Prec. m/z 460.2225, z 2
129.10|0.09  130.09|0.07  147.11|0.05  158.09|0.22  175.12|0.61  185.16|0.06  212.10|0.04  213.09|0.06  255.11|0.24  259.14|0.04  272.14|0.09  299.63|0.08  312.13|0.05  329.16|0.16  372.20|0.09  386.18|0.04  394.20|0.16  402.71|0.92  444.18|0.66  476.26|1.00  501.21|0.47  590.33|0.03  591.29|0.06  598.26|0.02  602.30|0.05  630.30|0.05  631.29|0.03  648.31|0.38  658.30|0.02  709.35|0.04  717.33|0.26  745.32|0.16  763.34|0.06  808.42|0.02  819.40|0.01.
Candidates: {"DRGDGPFR": "high, 99%"}
Elemental formula: C38H58N14O13; Calculated monoisotopic mass: 918.4308 Da; Precursor error: -0.4 ppm; Cleavages seen: 7 of 7; Protein: X-ray repair cross-complementing protein 5 (XRCC5, P13010); Protein positions: 177-184; Order not fixed by the main ion series: none
Fragment matches: 158.09 is y1-NH3+ | 175.12 is y1+ | 255.11 is b2-NH3+ | 272.14 is b2+ | 299.63 is b6++ | 312.13 is b3-NH3+ | 329.16 is b3+ | 386.18 is int(RGDG) | 394.20 is y7-NH3++ | 402.71 is y7++ | 444.18 is b4+ | 476.26 is y4+ | 501.21 is b5+ | 591.29 is y5+ | 598.26 is b6+ | 630.30 is y6-H2O+ | 648.31 is y6+ | 717.33 is a7+ | 745.32 is b7+

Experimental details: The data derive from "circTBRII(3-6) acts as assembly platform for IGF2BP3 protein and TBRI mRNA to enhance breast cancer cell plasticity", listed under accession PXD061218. Sample from Homo sapiens. Experimental condition: strain: MDA-MB-231; material: cell lysate; extract: RNA pull-down with biotinylated antisense probe, on-bead tryptic digest. The peptides result from digestion with trypsin. Spectra were acquired by HCD fragmentation; the instrument was Orbitrap Exploris 480.